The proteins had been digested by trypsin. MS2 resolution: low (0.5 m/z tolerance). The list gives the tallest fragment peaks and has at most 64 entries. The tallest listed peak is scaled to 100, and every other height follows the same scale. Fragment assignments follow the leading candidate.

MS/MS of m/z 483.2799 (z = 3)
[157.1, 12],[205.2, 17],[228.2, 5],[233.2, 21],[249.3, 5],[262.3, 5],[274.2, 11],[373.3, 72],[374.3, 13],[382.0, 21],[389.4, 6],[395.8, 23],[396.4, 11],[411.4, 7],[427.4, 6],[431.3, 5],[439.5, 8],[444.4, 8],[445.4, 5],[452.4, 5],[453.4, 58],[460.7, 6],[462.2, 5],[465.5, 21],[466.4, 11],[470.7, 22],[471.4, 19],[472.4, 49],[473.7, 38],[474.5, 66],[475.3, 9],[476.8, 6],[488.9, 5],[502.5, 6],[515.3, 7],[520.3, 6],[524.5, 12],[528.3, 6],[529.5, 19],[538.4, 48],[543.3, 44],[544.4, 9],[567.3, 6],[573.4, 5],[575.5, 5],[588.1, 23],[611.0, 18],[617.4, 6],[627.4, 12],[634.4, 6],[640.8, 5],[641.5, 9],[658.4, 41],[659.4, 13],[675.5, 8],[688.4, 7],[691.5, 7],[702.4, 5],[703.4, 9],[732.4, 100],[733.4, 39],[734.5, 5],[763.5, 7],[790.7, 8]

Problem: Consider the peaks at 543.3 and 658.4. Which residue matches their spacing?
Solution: The spacing comes out at 115.1. That corresponds to aspartate (D), residue mass 115.0.

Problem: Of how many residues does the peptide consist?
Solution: Its length is 13 residues.

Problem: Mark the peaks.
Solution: y2 +VR (274.2), y3 +V (373.3), y4 +V (472.4), y5 +A (543.3), y6 +D (658.4), y7 2+ +Y (411.4), y8 2+ +V (460.7), y11 2+ +KGD (611.0), b2 +VK (228.2), b5 +KGD (528.3), b6 +V (627.4), b7 2+ +Y (395.8), b8 2+ +D (453.4), b9 2+ +A (488.9), b10 2+ +V (538.4), b11 2+ +V (588.1), y1-H2O (157.1), b10-H2O 2+ (529.5), b8-H2O 2+ or y12-H2O 3+ (444.4), y3 M+1 (374.3), y5 M+1 (544.4), y6 M+1 (659.4)

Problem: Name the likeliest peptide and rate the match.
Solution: VKKGDVYDAVVVR [confident]

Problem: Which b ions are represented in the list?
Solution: b2, b5, b6, b7, b8, b9, b10 and b11.

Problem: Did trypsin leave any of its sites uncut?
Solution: The enzyme failed to cut after K2 and K3, giving a count of 2.

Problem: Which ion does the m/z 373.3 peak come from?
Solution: For m/z 373.3, the assignment is y3: the last 3 residues (VVR), charge 1+.